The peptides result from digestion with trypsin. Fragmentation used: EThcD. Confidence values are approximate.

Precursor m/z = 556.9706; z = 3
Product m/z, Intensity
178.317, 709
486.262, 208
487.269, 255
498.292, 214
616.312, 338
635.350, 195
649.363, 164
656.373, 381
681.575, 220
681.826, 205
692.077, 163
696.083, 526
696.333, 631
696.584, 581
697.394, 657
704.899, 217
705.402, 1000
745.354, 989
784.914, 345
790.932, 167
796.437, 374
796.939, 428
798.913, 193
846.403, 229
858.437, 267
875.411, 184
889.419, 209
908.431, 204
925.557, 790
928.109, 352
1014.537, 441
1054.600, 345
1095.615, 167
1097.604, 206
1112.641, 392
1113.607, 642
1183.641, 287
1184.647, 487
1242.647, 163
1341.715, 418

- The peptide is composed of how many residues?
  A total of 14 residues.

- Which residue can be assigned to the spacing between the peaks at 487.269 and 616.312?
  Gap of 129.043 observed, consistent with residue mass 129.043 for glutamate (E).

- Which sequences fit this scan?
  MQLPEELRVEVTPK
Confidence: almost certain
Alternatives: none

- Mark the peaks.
    705.40 y12^2
  656.37 z6
  925.56 z8
  1054.60 z9
  1183.64 z10
  697.39 z12^2
  487.27 c4
  616.31 c5
  745.35 c6
  858.44 c7
  1014.54 c8
  1113.61 c9
  1242.65 c10
  1341.72 c11
  1184.65 z10+H
  486.26 c4-H

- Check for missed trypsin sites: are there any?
  1 in total, after R8.